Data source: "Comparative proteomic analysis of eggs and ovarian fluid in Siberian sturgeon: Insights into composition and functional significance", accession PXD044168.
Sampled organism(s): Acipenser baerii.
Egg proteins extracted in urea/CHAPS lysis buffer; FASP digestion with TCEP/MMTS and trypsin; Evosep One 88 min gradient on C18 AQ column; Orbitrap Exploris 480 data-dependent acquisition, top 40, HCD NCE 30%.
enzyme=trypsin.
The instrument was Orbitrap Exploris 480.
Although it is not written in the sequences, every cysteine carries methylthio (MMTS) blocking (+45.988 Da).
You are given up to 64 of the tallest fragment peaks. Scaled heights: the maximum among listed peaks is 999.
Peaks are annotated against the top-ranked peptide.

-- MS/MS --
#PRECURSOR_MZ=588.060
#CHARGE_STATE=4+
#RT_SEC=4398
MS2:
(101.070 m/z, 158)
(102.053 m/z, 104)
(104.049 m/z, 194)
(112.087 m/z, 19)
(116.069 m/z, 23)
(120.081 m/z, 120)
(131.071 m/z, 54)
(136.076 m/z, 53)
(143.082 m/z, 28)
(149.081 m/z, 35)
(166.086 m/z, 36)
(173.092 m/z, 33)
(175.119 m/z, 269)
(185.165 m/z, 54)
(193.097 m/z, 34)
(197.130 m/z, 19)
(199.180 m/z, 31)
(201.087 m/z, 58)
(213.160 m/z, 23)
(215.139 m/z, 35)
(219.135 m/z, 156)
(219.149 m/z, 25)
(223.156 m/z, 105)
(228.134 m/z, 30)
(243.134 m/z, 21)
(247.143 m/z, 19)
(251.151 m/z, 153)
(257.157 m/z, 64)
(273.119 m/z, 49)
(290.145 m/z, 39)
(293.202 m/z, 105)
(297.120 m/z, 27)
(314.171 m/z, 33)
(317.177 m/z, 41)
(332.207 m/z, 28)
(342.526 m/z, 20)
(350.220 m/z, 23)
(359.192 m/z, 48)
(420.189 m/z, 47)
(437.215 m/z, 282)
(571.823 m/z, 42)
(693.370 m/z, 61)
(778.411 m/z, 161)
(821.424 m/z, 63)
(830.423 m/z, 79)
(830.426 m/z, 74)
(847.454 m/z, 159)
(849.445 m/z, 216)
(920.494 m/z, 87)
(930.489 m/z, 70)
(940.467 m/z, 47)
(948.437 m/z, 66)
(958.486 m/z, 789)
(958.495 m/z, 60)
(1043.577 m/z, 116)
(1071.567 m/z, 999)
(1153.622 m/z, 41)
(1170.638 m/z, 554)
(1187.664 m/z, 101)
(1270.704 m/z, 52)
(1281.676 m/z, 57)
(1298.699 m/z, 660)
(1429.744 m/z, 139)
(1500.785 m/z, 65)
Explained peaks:
101.07 imm. Q
112.09 imm. R-NH3
120.08 imm. F
143.08 internal AA
173.09 internal AE-CO
175.12 y1
185.17 internal LV-CO
201.09 internal AE
213.16 internal LV
215.14 internal EL-CO
219.15 internal VF-CO
223.16 a2
228.13 internal VQ
243.13 internal EL
247.14 internal VF
251.15 b2
273.12 y2-NH3
290.15 y2
314.17 internal AEL
332.21 b3-H2O
350.22 b3
420.19 y3-NH3
437.22 y3
693.37 b6
778.41 y6
830.43 b7
849.45 y7
920.49 y8
930.49 a8
940.47 b8-H2O
958.49 b8
1043.58 a9
1071.57 b9
1153.62 b10-NH3
1170.64 b10
1270.70 a11
1281.68 b11-NH3
1298.70 b11
1429.74 b12
1500.79 b13
Assignment: HLVQTNHQIVQMAAELVFDR (confidence 99%)
Modifications: none
Molecular formula: C103H165N31O30S
Backbone bonds with an ion: 14 of 19
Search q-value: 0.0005
Peptide ends: one end was not made by the enzyme